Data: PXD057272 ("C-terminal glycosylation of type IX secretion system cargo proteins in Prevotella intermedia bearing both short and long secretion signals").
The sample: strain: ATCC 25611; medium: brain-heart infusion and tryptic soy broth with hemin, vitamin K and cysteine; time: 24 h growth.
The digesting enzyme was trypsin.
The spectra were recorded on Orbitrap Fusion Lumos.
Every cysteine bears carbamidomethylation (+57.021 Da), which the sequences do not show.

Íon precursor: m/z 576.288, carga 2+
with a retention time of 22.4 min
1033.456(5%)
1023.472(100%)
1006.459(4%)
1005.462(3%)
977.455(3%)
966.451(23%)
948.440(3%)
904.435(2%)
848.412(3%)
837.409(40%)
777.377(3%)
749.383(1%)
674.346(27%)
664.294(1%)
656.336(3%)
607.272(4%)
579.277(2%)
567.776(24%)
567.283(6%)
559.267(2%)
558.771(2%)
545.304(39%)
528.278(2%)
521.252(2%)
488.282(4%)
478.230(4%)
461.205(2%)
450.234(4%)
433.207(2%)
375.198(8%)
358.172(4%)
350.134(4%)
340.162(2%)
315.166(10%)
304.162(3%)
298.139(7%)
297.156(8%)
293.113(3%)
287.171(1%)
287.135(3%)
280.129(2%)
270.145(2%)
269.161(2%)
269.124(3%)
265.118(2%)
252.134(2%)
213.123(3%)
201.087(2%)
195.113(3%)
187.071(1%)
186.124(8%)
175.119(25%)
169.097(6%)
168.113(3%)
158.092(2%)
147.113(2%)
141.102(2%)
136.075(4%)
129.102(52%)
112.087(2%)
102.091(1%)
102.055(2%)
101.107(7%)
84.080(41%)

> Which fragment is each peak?
  84.08 K-NH3 immonium
  101.11 a1
  102.06 E immonium
  112.09 R-NH3 immonium
  136.08 Y immonium
  158.09 y1-NH3
  168.11 b2-H2O
  169.10 b2-NH3
  175.12 y1
  186.12 b2
  187.07 internal GE
  201.09 internal AE
  265.12 internal EY-CO
  287.14 y2-NH3
  287.17 a3
  293.11 internal EY
  297.16 b3-H2O
  298.14 b3-NH3
  304.16 y2
  315.17 b3
  350.13 internal GEY
  358.17 y3-NH3
  375.20 y3
  450.23 a4
  461.21 b4-NH3
  478.23 b4
  488.28 y4
  528.28 y5-NH3
  545.30 y5
  567.28 parent-H2O++
  567.78 parent-NH3++
  579.28 a5
  607.27 b5
  656.34 y6-H2O
  664.29 b6
  674.35 y6
  749.38 a7
  777.38 b7
  837.41 y7
  848.41 b8
  948.44 y8-H2O
  966.45 y8
  977.46 b9
  1005.46 y9-H2O
  1006.46 y9-H2O iso1
  1023.47 y9

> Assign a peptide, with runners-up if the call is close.
#1 KGEYEGLAER (0.99)